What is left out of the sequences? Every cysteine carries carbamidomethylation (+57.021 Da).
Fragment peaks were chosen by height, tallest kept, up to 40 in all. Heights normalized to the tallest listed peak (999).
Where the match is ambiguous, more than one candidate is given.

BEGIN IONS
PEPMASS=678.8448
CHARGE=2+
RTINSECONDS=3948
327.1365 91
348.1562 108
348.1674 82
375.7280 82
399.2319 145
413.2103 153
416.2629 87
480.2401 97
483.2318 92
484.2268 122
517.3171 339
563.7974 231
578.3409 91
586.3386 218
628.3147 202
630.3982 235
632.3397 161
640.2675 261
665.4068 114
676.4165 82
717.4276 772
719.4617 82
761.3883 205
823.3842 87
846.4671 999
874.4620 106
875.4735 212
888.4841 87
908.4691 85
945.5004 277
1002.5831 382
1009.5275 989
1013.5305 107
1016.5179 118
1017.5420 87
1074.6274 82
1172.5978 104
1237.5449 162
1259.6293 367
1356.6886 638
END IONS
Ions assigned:
  416.2629 y3 +QIR
  517.3171 y4 +T
  630.3982 y5 +L
  717.4276 y6 +S
  846.4671 y7 +E
  1009.5275 y8 +Y
  1172.5978 y9 +Y
  1259.6293 y10 +S
  348.1562 b3 +PSY
  640.2675 b5 +YE
  399.2319 y3-NH3
  1356.6886 p
  327.1365 internal-YY
Possible identities:
* PSYYESLTQIR [0.99]
Mods: none
Molecular formula: C61H93N15O20
Mass error: +2.1 ppm
Intensity explained: 57%
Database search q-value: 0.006
Protein: Cytochrome B pre-mRNA-processing protein 6 (cbp6, O43089)
Protein's organism: Schizosaccharomyces pombe
Precursor neutral mass: 1355.675 Da

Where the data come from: The sample analysed here came from Schizosaccharomyces pombe 927. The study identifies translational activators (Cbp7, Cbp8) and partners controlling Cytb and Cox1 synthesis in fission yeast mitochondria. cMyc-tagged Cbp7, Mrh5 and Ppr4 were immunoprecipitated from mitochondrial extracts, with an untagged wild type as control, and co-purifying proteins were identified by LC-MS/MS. Recorded for this sample: material: mitochondria; extract: anti-cMyc immunoprecipitate. Protease for the digest: trypsin. Tandem mass spectra were obtained on timsTOF Pro.